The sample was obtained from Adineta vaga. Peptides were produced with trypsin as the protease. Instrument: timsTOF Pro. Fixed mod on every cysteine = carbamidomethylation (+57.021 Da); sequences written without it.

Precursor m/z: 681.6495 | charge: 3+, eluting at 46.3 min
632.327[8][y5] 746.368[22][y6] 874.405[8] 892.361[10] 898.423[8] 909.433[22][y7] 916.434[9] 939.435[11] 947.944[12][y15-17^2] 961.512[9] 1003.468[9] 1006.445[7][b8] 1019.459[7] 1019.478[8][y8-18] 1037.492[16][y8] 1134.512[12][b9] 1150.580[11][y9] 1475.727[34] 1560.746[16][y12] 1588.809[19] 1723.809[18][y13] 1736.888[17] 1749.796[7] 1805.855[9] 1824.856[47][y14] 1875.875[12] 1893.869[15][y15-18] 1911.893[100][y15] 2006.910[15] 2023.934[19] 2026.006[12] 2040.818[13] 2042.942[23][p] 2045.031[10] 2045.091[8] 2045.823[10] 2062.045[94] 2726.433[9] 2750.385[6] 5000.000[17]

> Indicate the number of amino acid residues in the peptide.
16 residues.

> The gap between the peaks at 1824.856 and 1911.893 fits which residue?
The observed gap, 87.037, agrees with the residue mass of serine (S), 87.032.

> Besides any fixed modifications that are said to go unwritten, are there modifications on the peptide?
Nope.

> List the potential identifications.
MSTYCHILQYNENEIK, 99%

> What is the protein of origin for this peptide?
NADH dehydrogenase [ubiquinone] 1 alpha subcomplex subunit 10, mitochondrial (EDS130_LOCUS38943, A0A814NN31, Adineta ricciae), residues 279 to 294 (other genes whose proteins hold it: 7).